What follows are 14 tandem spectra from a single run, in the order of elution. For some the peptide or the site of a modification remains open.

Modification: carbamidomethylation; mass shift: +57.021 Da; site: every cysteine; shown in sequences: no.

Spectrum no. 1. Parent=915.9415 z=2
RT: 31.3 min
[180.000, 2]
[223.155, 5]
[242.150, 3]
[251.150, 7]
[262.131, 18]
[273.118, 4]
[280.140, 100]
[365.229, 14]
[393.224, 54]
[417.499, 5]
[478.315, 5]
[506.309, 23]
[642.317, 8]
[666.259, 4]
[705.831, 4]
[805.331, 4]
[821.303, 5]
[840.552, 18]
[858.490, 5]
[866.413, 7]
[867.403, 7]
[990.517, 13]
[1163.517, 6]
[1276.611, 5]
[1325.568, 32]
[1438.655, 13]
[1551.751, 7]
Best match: AAHLLGGETDHSHTLQSG
Confidence: high
Fragment annotation: 642.317 [y6+]; 866.413 [y8+]; 1325.568 [y13+]; 1438.655 [y14+]; 1551.751 [y15+]; 280.140 [b3+]; 393.224 [b4+]; 506.309 [b5+]; 273.118 [y3-H2O+]; 262.131 [b3-H2O+]; 365.229 [a4+]; 478.315 [a5+]; 223.155 [int HL-CO]; 242.150 [int LQ]; 251.150 [int HL]

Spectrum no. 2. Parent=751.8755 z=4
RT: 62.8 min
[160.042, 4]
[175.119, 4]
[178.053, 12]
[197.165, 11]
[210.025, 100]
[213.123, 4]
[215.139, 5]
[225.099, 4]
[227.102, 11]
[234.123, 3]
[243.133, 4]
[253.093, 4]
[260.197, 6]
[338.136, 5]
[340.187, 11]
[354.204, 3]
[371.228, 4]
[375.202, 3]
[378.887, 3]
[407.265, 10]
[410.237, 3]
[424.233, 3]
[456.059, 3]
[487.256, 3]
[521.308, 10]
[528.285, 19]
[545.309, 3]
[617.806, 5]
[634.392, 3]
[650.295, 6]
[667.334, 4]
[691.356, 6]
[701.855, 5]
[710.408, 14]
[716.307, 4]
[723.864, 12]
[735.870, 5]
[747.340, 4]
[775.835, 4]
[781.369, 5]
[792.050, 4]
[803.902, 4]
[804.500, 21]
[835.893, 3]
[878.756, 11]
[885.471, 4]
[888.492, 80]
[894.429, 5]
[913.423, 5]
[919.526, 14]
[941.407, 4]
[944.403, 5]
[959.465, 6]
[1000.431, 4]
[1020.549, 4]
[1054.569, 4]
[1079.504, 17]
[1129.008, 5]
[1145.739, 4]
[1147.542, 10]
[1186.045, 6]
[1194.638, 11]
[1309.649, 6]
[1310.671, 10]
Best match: KIEPELHGSNEVHSHDSSTN[Deamidated]GLINFIK as its M+1 isotope
Confidence: high
Fragment annotation: 260.197 [y2+]; 407.265 [y3+]; 521.308 [y4+]; 634.392 [y5+]; 804.500 [y7+]; 919.526 [y8+]; 1194.638 [y11+]; 723.864 [y13++]; 1147.542 [y21++]; 371.228 [b3+]; 710.408 [b6+]; 424.233 [b7++]; 617.806 [b11++]; 667.334 [b12++]; 735.870 [b13++]; 1129.008 [b21++]; 354.204 [b3-NH3+]; 487.256 [b9-H2O++]; 340.187 [int IEP]; 375.202 [int INF]

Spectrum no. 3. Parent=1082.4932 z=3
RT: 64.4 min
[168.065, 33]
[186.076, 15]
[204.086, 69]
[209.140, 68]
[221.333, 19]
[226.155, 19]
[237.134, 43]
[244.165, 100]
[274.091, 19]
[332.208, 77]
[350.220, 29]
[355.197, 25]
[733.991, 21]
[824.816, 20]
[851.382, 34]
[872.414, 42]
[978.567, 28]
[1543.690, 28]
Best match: HVLKGESEVTCSTN[Deamidated]GQWSHSFPICEEPK as its M+1 isotope
Confidence: low
Fragment annotation: 244.165 [y2+]; 872.414 [y7+]; 851.382 [y14++]; 237.134 [b2+]; 350.220 [b3+]; 1543.690 [b14+]; 226.155 [y2-H2O+]; 355.197 [y3-H2O+]; 332.208 [b3-H2O+]; 209.140 [a2+]

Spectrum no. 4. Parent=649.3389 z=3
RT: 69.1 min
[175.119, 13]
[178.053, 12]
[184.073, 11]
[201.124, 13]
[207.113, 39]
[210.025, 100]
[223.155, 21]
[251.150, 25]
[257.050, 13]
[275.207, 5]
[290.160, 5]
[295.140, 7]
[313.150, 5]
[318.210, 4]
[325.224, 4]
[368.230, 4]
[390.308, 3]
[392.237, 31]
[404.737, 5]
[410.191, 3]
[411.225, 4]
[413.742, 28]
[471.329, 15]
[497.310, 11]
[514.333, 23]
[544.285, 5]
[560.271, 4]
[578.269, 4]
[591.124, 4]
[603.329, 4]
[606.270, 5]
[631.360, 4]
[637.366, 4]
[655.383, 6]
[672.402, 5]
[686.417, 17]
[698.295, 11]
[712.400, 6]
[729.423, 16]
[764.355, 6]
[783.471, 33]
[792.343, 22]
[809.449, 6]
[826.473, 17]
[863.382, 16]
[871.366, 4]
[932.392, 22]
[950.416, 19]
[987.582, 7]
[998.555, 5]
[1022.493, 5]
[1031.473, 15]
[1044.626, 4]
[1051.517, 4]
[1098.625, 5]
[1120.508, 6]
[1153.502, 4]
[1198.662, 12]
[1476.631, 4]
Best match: AYFSHWASVAPGSAPVK[Carbamyl]K
Confidence: moderate
Runners-up: AYFSHWASVAPGSAPVKK[Carbamyl] (very low)
Localization is not certain.
Fragment annotation (top candidate): 318.210 [y2+]; 514.333 [y4+]; 672.402 [y6+]; 729.423 [y7+]; 826.473 [y8+]; 413.742 [y8++]; 606.270 [b5+]; 792.343 [b6+]; 863.382 [b7+]; 950.416 [b8+]; 1120.508 [b10+]; 497.310 [y4-NH3+]; 655.383 [y6-NH3+]; 712.400 [y7-NH3+]; 809.449 [y8-NH3+]; 404.737 [y8-H2O++]; 932.392 [b8-H2O+]; 1031.473 [b9-H2O+]; 207.113 [a2+]; 578.269 [a5+]; 313.150 [int APGS]; 368.230 [int PVK[Carbamyl]]

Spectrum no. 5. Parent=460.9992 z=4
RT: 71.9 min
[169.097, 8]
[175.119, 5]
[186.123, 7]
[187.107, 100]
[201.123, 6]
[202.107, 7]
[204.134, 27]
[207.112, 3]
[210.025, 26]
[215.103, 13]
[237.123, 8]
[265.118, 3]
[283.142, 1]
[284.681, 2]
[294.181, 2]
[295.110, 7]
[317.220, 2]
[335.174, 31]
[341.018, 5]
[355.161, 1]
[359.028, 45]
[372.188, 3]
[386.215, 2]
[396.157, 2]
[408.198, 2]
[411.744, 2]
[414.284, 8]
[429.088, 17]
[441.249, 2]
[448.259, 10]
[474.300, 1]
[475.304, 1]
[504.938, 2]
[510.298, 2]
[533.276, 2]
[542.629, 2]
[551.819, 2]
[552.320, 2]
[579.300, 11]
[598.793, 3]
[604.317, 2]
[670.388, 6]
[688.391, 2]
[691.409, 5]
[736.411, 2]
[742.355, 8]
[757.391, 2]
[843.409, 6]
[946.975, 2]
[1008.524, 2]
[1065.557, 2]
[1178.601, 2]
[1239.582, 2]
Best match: DVLGLKQDKTYMIMGK as its M+1 isotope
Confidence: very high
Fragment annotation: 204.134 [y2+]; 335.174 [y3+]; 448.259 [y4+]; 579.300 [y5+]; 742.355 [y6+]; 843.409 [y7+]; 504.938 [y13+++]; 542.629 [y14+++]; 215.103 [b2+]; 186.123 [y2-H2O+]; 598.793 [y10-H2O++]; 187.107 [a2+]; 237.123 [int TY-CO]; 265.118 [int TY]; 295.110 [int YM]; 372.188 [int KQD]; 396.157 [int TYM]; 408.198 [int YMI]

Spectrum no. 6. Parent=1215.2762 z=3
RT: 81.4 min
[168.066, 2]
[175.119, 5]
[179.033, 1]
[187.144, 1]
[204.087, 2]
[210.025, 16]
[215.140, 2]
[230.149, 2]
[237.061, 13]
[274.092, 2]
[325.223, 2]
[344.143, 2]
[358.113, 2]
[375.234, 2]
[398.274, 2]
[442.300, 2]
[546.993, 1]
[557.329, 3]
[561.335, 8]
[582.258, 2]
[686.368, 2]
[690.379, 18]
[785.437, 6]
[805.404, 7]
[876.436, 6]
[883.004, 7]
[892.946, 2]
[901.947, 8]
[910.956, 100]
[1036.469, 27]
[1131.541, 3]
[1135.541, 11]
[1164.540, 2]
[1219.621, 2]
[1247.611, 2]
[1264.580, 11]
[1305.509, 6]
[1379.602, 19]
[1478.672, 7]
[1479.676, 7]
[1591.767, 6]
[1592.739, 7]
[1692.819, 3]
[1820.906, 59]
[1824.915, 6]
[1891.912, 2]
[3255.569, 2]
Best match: TTTRPATVSM[Oxidation]TTTPTTSSTTTTRASATTSVAQRPR as its M+1 isotope
Confidence: very low
Fragment annotation: 175.119 [y1+]; 876.436 [b17++]; 1247.611 [b12-NH3+]; 910.956 [b18-H2O++]

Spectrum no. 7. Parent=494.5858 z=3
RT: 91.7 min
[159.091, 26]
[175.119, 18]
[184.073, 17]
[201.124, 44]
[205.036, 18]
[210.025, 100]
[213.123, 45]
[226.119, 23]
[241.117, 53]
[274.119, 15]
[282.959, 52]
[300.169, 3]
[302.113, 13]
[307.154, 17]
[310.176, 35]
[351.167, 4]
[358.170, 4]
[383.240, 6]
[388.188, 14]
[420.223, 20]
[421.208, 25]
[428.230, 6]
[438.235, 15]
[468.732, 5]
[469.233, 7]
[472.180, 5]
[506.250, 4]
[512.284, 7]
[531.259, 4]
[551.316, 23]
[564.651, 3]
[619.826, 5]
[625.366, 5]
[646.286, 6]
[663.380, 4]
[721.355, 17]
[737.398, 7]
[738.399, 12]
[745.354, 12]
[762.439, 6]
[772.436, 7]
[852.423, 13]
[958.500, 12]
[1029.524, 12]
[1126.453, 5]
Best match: [Delta:H(2)C(2)]-VDFNKDWIQYK
Confidence: high
Fragment annotation: 310.176 [y2+]; 438.235 [y3+]; 551.316 [y4+]; 737.398 [y5+]; 852.423 [y6+]; 241.117 [b2+]; 388.188 [b3+]; 745.354 [b6+]; 420.223 [y3-H2O+]; 421.208 [y3-NH3+]; 307.154 [b5-NH3++]; 213.123 [a2+]; 358.170 [int NKD]; 428.230 [int WIQ]; 159.091 [Imm-W]

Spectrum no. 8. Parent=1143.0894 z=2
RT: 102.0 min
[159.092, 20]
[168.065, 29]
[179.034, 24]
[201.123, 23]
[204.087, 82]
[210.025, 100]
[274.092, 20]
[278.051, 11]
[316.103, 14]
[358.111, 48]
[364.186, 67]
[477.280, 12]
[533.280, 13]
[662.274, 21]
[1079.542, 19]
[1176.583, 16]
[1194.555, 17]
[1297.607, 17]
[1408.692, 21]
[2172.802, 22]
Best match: SLYISVNVLTDTGSEMVKAEK as its M+1 isotope
Confidence: high
Fragment annotation: 1079.542 [y10+]; 1194.555 [y11+]; 1408.692 [y13+]; 201.123 [b2+]; 364.186 [b3+]; 477.280 [b4+]

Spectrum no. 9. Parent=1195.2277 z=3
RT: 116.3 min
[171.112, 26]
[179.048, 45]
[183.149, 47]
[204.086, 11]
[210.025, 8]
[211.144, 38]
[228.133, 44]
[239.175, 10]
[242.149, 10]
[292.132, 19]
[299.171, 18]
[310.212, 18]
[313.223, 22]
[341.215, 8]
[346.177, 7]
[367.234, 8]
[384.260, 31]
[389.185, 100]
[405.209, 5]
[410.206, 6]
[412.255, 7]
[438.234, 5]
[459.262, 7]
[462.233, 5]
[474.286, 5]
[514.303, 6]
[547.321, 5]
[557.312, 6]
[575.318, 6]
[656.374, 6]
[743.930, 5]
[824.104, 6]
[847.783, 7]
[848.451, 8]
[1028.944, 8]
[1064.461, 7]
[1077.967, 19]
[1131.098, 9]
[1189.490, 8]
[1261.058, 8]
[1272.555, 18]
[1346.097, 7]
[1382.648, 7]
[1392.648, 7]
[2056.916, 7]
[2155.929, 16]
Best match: GLGLAYVFAFPNYSHCESVDKDHVIN[Deamidated]CVPIC as its M+1 isotope
Confidence: low
Runners-up: GLGLAYVFAFPN[Deamidated]YSHCESVDKDHVINCVPIC as its M+1 isotope (low); GLGLAYVFAFPNYSHCESVDKDHVINCVPIC as its M+2 isotope (very low)
Deamidation and a 13C precursor both add about 1 Da.
Fragment annotation (top candidate): 179.048 [y1+]; 292.132 [y2+]; 389.185 [y3+]; 1272.555 [y21++]; 171.112 [b2+]; 228.133 [b3+]; 341.215 [b4+]; 412.255 [b5+]; 575.318 [b6+]; 557.312 [b6-H2O+]; 656.374 [b7-H2O+]; 313.223 [a4+]; 384.260 [a5+]; 547.321 [a6+]; 183.149 [int PI-CO]; 211.144 [int PI]; 242.149 [int GLA]; 310.212 [int VPI]; 410.206 [int YVF]

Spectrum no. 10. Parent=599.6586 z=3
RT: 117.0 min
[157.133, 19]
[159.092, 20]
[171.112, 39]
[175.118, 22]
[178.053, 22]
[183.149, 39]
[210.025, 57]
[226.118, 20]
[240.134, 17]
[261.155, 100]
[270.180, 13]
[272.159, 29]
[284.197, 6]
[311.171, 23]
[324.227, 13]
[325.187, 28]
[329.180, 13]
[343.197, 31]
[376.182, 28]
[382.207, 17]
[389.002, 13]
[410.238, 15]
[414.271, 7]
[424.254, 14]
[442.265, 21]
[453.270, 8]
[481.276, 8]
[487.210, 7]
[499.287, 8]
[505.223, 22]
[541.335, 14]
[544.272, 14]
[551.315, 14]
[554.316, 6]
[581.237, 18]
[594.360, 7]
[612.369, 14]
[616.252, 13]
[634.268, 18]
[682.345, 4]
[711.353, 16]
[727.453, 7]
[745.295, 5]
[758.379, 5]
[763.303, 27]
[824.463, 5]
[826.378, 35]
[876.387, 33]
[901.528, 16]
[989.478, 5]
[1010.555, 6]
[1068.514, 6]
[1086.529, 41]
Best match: GIVSALAVPLLEEEN[Deamidated]NK
Confidence: high
Fragment annotation: 261.155 [y2+]; 376.182 [y3+]; 505.223 [y4+]; 634.268 [y5+]; 763.303 [y6+]; 876.387 [y7+]; 989.478 [y8+]; 1086.529 [y9+]; 171.112 [b2+]; 270.180 [b3+]; 541.335 [b6+]; 612.369 [b7+]; 487.210 [y4-H2O+]; 616.252 [y5-H2O+]; 745.295 [y6-H2O+]; 1068.514 [y9-H2O+]; 410.238 [b5-H2O+]; 594.360 [b7-H2O+]; 272.159 [int SAL]; 284.197 [int LAV]; 324.227 [int PLL]; 343.197 [int SALA]; 453.270 [int PLLE]; 711.353 [int PLLEEE]

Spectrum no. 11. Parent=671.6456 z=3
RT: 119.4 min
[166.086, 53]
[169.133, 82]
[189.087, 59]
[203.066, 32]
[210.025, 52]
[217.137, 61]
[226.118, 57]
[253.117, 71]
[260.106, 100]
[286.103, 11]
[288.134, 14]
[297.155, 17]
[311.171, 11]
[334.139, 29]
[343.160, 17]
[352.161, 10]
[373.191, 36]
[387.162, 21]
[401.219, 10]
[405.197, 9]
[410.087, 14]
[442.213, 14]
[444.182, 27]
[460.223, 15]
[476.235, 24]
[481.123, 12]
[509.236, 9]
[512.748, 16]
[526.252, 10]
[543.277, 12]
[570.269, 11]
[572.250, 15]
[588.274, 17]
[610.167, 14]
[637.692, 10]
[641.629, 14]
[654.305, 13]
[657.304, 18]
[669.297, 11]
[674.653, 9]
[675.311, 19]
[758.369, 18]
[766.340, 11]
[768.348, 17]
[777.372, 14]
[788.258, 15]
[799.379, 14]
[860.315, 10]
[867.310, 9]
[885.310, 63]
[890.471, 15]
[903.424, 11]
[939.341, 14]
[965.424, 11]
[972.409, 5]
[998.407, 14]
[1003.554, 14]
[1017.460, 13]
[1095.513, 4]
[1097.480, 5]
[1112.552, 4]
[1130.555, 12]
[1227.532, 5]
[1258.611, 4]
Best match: MQLSQSLDNLQQFADSTS
Confidence: very high
Fragment annotation: 260.106 [b2+]; 373.191 [b3+]; 460.223 [b4+]; 675.311 [b6+]; 903.424 [b8+]; 1017.460 [b9+]; 1130.555 [b10+]; 1258.611 [b11+]; 189.087 [y2-H2O+]; 442.213 [b4-H2O+]; 570.269 [b5-H2O+]; 657.304 [b6-H2O+]; 334.139 [int FAD]; 343.160 [int LDN]

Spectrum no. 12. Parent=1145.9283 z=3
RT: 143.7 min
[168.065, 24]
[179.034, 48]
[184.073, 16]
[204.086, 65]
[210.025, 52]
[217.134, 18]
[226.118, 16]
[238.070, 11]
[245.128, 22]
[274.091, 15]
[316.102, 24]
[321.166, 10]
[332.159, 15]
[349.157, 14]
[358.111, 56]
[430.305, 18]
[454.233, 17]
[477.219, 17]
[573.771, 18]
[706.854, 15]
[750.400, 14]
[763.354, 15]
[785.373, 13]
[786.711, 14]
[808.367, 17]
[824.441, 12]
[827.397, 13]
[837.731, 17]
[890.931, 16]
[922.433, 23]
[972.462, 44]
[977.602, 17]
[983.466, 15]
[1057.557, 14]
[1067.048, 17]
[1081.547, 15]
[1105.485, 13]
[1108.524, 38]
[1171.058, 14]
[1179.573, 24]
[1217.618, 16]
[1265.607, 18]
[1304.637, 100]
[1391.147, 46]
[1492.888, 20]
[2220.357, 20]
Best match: [Delta:H(2)C(2)]-FASPQLDHWPVPGGHQYTLEATSYALLALVK
Confidence: very low
Fragment annotation: 430.305 [y4+]; 977.602 [y9+]; 1492.888 [y14+]; 245.128 [b2+]; 332.159 [b3+]; 785.373 [b7+]; 922.433 [b8+]; 1108.524 [b9+]; 1304.637 [b11+]; 890.931 [b16++]; 972.462 [b17++]; 1179.573 [b21++]; 1057.557 [y20-H2O++]; 1171.058 [b21-NH3++]; 217.134 [a2+]; 454.233 [int PQLD]; 477.219 [int PGGHQ]

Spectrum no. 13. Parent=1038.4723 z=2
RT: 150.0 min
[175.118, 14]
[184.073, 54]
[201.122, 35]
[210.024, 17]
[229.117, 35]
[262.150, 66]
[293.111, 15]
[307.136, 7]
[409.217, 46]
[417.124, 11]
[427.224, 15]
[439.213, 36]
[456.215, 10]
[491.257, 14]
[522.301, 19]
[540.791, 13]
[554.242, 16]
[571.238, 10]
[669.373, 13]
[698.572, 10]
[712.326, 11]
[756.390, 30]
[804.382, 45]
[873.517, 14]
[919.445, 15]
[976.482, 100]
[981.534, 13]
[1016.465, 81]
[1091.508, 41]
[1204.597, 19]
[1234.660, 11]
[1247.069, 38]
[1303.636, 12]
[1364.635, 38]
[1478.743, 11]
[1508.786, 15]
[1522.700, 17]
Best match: EVDLD[Dehydrated]GTCLDGYSFIFSR
Confidence: moderate
Runners-up: EVD[Dehydrated]LDGTCLDGYSFIFSR (very low)
Localization is not certain.
Fragment annotation (top candidate): 175.118 [y1+]; 262.150 [y2+]; 409.217 [y3+]; 522.301 [y4+]; 669.373 [y5+]; 756.390 [y6+]; 976.482 [y8+]; 1091.508 [y9+]; 1204.597 [y10+]; 1364.635 [y11+]; 1522.700 [y13+]; 229.117 [b2+]; 554.242 [b5+]; 439.213 [b4-H2O+]; 201.122 [a2+]

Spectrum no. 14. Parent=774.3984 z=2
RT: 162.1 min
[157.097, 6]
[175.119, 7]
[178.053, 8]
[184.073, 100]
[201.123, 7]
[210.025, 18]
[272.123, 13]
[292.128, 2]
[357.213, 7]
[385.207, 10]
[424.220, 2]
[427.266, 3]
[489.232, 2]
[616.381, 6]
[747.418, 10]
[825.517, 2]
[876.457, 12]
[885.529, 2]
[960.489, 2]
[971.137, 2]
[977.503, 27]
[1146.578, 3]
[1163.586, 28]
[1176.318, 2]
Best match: [Carbamyl]-LDIWTEMNTLLR
Confidence: high
Fragment annotation: 175.119 [y1+]; 616.381 [y5+]; 747.418 [y6+]; 876.457 [y7+]; 977.503 [y8+]; 1163.586 [y9+]; 157.097 [b1+]; 272.123 [b2+]; 385.207 [b3+]; 960.489 [y8-NH3+]; 357.213 [a3+]

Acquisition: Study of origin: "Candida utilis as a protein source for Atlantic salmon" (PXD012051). The sample is from Salmo salar. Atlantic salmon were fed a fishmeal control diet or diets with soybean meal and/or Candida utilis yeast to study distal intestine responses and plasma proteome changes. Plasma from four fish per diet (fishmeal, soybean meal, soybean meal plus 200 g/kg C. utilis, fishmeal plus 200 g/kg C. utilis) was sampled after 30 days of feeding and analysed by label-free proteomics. The sample: material: blood plasma. Digestion: trypsin. MS instrument: Q Exactive.